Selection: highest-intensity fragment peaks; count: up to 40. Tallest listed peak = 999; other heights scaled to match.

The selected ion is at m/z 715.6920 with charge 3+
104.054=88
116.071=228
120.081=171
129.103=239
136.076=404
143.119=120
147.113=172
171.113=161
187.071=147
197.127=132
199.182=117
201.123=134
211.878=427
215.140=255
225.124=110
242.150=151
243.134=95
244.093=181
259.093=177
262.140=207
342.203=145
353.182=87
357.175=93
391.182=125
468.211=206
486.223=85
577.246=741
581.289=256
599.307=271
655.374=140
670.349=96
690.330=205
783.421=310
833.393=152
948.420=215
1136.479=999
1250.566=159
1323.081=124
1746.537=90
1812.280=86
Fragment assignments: 147.113 is y1, 262.140 is y2, 391.182 is y3, 577.246 is y5, 690.330 is y6, 833.393 is y7, 948.420 is y8, 1136.479 is y10, 243.134 is b2, 486.223 is b4, 599.307 is b5, 783.421 is b7, 129.103 is y1-H2O, 225.124 is b2-H2O, 353.182 is b3-H2O, 468.211 is b4-H2O, 581.289 is b5-H2O, 215.140 is a2, 143.119 is LG-CO internal, 171.113 is LG internal, 187.071 is GE internal, 242.150 is LQ internal, 244.093 is QD internal, 259.093 is DE(me) internal, 342.203 is DII internal, 357.175 is LQD internal, 104.054 is Imm-M
Putative peptide: ELQDIIAILGMDE(me)LGEEDK, probable
Modifications: methylation on E13
Error: -0.8 ppm
Share of listed intensity explained: 72%
Backbone bonds with an ion: 12 of 18
Protein: ATP synthase subunit beta (atpD, P37809)
Residues: 379-397
Protein's organism: Bacillus subtilis
Precursor neutral mass: 2144.054 Da
Order taken from the database: E1-L2, Q3-D4, I6-A7, G10-M11, G15-E16

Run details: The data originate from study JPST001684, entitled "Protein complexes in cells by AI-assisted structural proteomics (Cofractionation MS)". Sample organism: Bacillus subtilis subsp. subtilis str. 168. The sample: strain: 168. Protease for the digest: trypsin. Measured on Q Exactive.